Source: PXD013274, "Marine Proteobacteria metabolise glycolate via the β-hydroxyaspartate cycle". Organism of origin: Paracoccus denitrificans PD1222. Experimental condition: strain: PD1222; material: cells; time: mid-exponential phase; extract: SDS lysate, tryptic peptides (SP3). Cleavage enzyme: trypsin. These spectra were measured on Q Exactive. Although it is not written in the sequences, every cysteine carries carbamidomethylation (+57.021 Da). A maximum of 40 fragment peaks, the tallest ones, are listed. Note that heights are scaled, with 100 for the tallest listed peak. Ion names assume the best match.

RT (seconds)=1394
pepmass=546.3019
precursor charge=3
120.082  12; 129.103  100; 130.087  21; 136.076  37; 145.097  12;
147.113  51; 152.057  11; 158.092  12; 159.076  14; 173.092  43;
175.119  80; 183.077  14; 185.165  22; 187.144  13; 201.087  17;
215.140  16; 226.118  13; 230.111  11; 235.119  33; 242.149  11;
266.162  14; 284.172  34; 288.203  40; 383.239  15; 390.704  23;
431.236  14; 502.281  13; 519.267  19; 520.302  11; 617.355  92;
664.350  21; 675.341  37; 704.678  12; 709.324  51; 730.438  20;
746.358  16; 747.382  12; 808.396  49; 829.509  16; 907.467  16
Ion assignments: 147.113 = y1 +K, 284.172 = y2 +H, 383.239 = y3 +V, 520.302 = y4 +H, 617.355 = y5 +P, 730.438 = y6 +L, 829.509 = y7 +V, 709.324 = b6, 808.396 = b7 +V, 907.467 = b8 +V, 129.103 = y1-H2O, 130.087 = y1-NH3, 266.162 = y2-H2O
ID: ISHEQNVVLPHVHK (very high)
Molecular formula: C73H117N23O20 | Mass error: -0.4 ppm | Share of listed intensity explained: 46% | Cleavages seen: 8 of 13 | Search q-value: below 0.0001 | Protein match: Nitrite/sulfite reductase, hemoprotein beta-component, ferrodoxin domain protein (Pden_0655, A1AZS3) | Location: 371-384 | Species: Paracoccus denitrificans | Observed mass: 1635.884 Da